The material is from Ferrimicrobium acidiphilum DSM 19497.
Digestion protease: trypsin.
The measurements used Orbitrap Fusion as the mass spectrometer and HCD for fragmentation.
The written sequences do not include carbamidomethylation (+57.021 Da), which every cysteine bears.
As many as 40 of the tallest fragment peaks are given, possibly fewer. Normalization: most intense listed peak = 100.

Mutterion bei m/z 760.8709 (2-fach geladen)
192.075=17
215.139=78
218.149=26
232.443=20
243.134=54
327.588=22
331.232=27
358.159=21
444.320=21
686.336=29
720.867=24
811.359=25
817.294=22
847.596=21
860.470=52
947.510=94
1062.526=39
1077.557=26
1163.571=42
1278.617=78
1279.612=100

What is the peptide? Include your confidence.
LEDSESSEAEIIAK
Certainty: 0.99

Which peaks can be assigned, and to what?
218.15  y2 +AK
331.23  y3 +I
444.32  y4 +I
860.47  y8
947.51  y9 +S
1163.57  y11 +SE
1278.62  y12 +D
243.13  b2 +LE
358.16  b3 +D
215.14  a2
1279.61  y12+i

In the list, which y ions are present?
y2, y3, y4, y8, y9, y11 and y12.

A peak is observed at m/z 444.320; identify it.
The signal at m/z 444.320 corresponds to y4, namely the last 4 residues (IIAK), charge 1+.